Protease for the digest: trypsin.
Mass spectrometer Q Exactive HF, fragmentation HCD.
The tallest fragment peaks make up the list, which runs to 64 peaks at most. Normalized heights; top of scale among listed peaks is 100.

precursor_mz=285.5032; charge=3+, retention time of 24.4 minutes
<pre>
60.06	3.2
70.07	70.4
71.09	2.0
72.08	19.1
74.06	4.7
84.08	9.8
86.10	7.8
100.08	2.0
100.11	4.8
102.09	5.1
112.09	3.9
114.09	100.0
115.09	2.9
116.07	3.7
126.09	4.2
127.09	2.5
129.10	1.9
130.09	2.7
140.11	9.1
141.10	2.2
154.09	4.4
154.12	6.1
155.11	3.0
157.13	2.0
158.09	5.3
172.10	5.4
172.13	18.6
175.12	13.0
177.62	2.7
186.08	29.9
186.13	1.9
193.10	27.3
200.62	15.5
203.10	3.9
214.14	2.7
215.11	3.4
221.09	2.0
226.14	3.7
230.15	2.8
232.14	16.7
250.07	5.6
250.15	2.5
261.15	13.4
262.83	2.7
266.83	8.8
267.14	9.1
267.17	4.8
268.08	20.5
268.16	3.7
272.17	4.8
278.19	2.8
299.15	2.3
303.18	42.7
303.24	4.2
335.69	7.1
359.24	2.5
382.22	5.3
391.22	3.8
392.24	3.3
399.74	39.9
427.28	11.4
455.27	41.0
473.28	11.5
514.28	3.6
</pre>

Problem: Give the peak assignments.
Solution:
ion	m/z
P immonium	70.07
b4+	455.27
y3++	200.62
y1+	175.12
a4+	427.28
L/I immonium	86.10
y5++	335.69
y4+++	172.10
y1-NH3+	158.09
y3-H2O+	382.22
y2+	272.17
R-NH3 immonium	112.09
y4+	514.28
y6++	392.24
a2+	157.13

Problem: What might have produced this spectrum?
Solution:
  AIRNQPR [confident, 99%]